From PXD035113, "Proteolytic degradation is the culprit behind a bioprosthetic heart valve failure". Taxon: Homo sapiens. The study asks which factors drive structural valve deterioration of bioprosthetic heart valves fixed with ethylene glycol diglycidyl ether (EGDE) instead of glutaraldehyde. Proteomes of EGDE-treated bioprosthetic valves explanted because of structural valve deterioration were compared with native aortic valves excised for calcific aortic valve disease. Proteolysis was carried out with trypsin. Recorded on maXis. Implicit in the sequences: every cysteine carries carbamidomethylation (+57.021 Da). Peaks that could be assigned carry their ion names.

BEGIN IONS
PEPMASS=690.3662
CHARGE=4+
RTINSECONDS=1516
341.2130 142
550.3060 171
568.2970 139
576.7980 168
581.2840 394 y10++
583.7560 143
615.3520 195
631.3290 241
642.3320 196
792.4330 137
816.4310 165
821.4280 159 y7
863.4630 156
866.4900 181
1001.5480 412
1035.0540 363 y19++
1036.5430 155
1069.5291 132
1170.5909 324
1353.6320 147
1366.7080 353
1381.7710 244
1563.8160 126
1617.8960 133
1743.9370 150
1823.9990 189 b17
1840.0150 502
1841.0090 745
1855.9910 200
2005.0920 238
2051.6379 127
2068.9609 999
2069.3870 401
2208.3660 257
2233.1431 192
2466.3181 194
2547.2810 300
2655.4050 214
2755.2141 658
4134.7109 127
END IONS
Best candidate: LVNSLYPDGSKPVKVPENPPSM(+15.99)VFK
Probability: 0.25
Close rivals: LVNSLYPDGSKPVKVPENPP(+15.99)SMVFK (prob. 0.05); LVNSLYPDGSKPVKVPENP(+15.99)PSMVFK (prob. 0.05)